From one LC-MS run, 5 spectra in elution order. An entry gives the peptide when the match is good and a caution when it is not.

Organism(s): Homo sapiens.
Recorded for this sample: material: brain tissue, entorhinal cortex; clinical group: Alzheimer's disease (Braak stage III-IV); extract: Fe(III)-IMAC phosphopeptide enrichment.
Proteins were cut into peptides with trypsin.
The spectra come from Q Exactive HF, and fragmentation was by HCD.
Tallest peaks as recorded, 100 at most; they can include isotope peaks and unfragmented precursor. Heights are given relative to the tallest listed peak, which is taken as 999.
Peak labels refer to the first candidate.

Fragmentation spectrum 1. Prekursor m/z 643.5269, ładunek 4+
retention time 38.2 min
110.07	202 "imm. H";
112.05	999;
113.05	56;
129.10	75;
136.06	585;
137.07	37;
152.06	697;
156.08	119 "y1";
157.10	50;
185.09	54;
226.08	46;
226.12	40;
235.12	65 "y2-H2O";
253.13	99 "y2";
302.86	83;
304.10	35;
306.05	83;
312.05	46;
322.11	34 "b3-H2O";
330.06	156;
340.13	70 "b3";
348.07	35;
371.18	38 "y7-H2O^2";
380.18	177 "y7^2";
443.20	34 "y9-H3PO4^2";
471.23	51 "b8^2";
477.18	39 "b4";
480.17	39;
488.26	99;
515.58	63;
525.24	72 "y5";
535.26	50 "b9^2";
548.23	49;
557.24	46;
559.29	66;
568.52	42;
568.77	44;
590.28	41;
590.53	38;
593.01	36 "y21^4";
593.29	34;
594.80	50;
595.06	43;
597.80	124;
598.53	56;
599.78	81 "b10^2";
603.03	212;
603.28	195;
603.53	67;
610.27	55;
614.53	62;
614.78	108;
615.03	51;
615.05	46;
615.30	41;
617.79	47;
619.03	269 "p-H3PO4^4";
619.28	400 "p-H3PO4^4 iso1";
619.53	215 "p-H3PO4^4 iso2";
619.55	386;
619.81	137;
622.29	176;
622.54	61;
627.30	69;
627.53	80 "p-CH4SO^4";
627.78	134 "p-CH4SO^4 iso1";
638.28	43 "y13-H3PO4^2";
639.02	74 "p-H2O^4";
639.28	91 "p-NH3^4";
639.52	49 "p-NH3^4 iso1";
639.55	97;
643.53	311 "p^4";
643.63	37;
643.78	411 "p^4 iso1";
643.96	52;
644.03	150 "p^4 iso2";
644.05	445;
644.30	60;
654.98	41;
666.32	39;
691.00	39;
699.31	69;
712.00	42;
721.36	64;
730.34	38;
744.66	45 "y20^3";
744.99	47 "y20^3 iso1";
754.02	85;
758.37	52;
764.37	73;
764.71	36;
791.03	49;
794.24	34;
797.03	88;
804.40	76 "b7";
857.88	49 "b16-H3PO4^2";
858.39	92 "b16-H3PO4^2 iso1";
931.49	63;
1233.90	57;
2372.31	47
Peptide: DSHHTLLHQEGM[+15.9949]SVGS[+79.9663]PHGSQPH (high, 98%)
Precursor mass error: +1.0 ppm | Share of listed intensity explained: 34% | Cleavages seen: 11 of 22 | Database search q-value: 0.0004 | Protein: DmX-like protein 2 (DMXL2, Q8TDJ6) | Residues whose order the peaks leave open: D1-S2, T5-L7, G11-S16, P17-H18, G19-Q21

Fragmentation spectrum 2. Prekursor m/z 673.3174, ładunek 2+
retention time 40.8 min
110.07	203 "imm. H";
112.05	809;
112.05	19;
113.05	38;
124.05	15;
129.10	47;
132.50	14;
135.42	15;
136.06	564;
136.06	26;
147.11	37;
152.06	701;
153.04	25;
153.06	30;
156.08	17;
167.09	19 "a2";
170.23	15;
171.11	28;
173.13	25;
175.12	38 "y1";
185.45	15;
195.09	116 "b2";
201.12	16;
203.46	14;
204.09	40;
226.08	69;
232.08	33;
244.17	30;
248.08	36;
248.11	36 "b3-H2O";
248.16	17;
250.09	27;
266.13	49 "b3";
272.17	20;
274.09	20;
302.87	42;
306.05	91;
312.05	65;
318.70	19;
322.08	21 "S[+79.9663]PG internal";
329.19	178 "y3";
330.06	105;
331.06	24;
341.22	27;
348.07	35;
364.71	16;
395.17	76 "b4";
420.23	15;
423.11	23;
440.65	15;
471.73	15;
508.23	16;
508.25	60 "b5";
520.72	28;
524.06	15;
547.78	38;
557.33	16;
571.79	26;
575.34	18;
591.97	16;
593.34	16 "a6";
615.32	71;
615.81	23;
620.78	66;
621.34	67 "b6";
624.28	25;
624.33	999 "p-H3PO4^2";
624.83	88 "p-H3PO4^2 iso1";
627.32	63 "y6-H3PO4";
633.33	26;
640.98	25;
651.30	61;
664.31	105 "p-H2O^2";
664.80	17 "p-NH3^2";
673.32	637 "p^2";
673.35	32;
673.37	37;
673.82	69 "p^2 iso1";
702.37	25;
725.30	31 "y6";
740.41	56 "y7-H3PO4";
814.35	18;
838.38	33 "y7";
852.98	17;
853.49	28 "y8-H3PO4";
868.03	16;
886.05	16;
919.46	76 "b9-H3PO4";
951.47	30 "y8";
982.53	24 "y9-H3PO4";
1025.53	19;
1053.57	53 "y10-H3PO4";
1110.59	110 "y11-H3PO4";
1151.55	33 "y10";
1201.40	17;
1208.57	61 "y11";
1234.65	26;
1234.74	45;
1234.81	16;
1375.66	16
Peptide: HGAEIITQS[+79.9663]PGR (medium, 75%); alternatively HGAEIIT[+79.9663]QSPGR (very low, 20%)
Protein: Microtubule-associated protein 2 (MAP2, P11137)

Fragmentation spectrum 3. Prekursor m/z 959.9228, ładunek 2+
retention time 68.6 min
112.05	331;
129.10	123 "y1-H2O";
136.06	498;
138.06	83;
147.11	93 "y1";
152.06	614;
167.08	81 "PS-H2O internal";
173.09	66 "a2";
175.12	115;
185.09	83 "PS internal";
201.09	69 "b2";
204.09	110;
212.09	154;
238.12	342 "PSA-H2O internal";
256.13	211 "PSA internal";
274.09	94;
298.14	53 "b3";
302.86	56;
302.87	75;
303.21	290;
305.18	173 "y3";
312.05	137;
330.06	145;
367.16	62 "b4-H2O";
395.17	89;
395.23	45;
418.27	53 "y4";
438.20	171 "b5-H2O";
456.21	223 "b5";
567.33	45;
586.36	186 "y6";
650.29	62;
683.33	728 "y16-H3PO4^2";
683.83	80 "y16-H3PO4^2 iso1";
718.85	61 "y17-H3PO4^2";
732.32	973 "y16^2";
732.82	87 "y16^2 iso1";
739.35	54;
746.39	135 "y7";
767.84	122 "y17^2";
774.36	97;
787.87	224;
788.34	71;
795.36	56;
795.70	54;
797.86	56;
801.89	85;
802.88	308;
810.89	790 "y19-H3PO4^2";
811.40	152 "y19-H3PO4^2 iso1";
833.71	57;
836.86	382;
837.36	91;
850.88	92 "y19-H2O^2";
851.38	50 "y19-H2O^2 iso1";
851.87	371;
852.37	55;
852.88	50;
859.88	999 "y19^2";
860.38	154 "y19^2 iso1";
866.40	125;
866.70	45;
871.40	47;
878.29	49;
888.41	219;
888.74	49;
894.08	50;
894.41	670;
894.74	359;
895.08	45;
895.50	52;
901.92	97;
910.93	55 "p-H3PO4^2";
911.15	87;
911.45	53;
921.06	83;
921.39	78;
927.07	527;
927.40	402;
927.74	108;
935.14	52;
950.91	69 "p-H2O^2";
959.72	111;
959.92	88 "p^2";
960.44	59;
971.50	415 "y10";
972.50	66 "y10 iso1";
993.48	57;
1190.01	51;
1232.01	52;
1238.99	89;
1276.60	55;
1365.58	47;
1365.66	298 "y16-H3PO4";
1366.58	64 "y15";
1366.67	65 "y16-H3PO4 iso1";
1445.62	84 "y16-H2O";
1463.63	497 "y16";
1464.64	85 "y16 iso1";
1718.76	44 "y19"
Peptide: AEPSAPGGGGS[+79.9663]PGAC[+57.0215]PALGTK (high, 99%)
Precursor mass error: +1.0 ppm | Share of listed intensity explained: 49% | Cleavages seen: 11 of 20 | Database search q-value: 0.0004 | Protein: Reticulon-3 (RTN3, O95197) | Residues whose order the peaks leave open: A1-E2, G7-S11, P12-A14, P16-A17, G19-T20

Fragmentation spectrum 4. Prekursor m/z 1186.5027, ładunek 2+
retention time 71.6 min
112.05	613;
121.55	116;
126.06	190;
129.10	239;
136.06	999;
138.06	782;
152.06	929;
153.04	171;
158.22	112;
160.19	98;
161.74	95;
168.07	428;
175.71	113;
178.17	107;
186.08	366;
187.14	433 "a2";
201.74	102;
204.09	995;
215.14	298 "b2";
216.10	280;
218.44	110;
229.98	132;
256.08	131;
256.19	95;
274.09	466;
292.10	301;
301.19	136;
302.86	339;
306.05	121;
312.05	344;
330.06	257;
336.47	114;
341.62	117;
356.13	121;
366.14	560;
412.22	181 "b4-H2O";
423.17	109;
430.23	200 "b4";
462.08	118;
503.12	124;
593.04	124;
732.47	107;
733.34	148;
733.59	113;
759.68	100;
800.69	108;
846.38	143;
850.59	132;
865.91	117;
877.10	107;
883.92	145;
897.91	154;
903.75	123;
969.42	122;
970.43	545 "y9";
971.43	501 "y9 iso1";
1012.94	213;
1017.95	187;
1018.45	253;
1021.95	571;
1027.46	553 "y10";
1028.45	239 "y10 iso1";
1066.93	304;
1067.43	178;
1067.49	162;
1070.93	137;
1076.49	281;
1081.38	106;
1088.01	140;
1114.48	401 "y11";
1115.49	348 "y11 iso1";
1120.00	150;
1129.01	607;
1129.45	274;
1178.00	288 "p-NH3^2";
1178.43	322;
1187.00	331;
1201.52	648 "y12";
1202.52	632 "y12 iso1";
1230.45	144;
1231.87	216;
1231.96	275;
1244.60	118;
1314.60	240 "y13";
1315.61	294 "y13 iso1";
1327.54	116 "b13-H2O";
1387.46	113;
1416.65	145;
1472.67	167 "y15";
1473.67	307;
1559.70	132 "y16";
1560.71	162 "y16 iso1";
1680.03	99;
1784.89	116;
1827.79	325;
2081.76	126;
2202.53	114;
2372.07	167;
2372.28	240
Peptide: TLSQS[+79.9663]SESGTLSSGPPGHTM[+15.9949]EVS (low, 50%); alternatively TLSQSS[+79.9663]ESGTLSSGPPGHTM[+15.9949]EVS (very low, 20%); alternatively TLSQS[+79.9663]SESGTLSSGPP[+15.9949]GHTMEVS (very low, 10%); alternatively TLSQSSES[+79.9663]GTLSSGPPGHTM[+15.9949]EVS (very low, 5%)
Protein: Protein NDRG2 (NDRG2, Q9UN36)

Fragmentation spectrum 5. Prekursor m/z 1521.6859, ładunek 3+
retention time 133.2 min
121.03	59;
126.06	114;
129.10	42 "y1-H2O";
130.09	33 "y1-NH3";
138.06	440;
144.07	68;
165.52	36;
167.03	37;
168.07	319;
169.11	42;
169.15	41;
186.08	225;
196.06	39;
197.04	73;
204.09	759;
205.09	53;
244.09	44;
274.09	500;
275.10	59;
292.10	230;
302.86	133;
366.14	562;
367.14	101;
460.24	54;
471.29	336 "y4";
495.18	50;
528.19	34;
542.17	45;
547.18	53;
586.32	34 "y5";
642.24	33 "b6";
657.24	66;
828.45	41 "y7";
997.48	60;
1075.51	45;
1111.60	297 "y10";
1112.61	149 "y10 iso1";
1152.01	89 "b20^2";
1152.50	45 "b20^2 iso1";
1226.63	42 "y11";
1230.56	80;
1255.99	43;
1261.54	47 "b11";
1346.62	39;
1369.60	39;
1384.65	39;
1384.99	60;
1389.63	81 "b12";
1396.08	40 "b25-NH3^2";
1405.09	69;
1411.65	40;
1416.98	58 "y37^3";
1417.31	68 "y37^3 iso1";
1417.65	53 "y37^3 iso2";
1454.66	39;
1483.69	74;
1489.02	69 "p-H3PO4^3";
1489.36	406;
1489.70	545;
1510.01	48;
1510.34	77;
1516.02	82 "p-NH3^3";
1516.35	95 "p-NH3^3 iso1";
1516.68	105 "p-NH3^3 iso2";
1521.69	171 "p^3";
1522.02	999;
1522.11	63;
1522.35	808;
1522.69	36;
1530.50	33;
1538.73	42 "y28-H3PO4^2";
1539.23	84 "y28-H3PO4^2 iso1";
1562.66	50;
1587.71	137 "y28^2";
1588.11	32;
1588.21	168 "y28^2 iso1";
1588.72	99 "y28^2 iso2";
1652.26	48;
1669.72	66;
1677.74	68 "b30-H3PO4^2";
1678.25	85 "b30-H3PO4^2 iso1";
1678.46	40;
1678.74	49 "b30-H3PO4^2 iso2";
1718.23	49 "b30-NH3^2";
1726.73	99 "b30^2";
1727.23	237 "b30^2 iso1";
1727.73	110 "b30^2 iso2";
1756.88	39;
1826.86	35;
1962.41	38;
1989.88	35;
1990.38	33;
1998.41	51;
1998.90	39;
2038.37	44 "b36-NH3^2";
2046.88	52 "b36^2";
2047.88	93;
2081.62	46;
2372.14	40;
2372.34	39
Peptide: GQEPN[+0.9840]DTNQYLKPPS[+79.9663]RPSPDSSESDWETLDPSVLEDPNLK (low, 55%); alternatively GQ[+0.9840]EPNDTNQYLKPPS[+79.9663]RPSPDSSESDWETLDPSVLEDPNLK (very low, 30%)
Protein: Late secretory pathway protein AVL9 homolog (AVL9, Q8NBF6)